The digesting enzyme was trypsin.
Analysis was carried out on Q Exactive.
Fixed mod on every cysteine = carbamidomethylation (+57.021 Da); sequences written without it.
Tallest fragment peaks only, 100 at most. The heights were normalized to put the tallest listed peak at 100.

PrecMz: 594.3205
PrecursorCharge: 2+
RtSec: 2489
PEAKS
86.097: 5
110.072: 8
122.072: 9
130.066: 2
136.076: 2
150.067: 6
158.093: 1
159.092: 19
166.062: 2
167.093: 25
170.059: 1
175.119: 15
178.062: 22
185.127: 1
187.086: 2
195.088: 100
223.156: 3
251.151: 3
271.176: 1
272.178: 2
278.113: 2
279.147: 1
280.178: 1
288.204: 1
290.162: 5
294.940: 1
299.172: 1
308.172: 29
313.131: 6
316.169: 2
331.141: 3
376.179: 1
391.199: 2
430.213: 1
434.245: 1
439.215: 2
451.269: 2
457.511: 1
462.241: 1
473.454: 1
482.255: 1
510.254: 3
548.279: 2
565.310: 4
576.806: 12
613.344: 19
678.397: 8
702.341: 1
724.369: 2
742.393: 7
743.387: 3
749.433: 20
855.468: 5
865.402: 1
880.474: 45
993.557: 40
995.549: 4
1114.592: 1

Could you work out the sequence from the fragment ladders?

Converting the precursor at m/z 594.3205 (2+) to neutral mass gives 1186.626 Da.

y fragments, read from the C-terminus, starting with one water and one proton (19.018):
y1 175.119: +156.101 = R
y2 288.204: +113.085 = L/I
y3 451.269: +163.065 = Y
y4 565.310: +114.041 = N
y5 678.397: +113.087 = L/I
y6 749.433: +71.036 = A
y7 880.474: +131.041 = M
y8 993.557: +113.083 = L/I
Subtracting the last y ion from MH+: 194.08 = possibly G + H (order not shown)

For the b series, read from the N-terminus and start from a proton (1.007):
b2 195.088: +194.081 = possibly G + H (order not shown)
b3 308.172: +113.084 = L/I
b4 439.215: +131.043 = M
b5 510.254: +71.039 = A

Sequence with mass gaps: <194.081>LMALNYLR. L = Leu or Ile.

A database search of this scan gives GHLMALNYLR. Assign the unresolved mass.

The gap of 194.081 is GH, calculated 194.080.
Peptide mass: 1186.628 Da (calculated).

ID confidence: secure, 99%
Annotated peaks:
| m/z | ion |
|---|---|
| 86.097 | imm L/I |
| 110.072 | imm H |
| 136.076 | imm Y |
| 158.093 | y1-NH3 |
| 167.093 | a2 |
| 175.119 | y1 |
| 185.127 | internal-AL |
| 195.088 | b2 |
| 223.156 | internal-HL-CO |
| 251.151 | internal-HL |
| 271.176 | y2-NH3 |
| 278.113 | internal-NY |
| 280.178 | a3 |
| 288.204 | y2 |
| 290.162 | b3-H2O |
| 299.172 | internal-ALN |
| 308.172 | b3 |
| 316.169 | internal-LMA |
| 391.199 | internal-LNY |
| 430.213 | internal-MALN |
| 434.245 | y3-NH3 |
| 439.215 | b4 |
| 451.269 | y3 |
| 482.255 | a5 |
| 510.254 | b5 |
| 548.279 | y4-NH3 |
| 565.310 | y4 |
| 678.397 | y5 |
| 749.433 | y6 |
| 880.474 | y7 |
| 993.557 | y8 |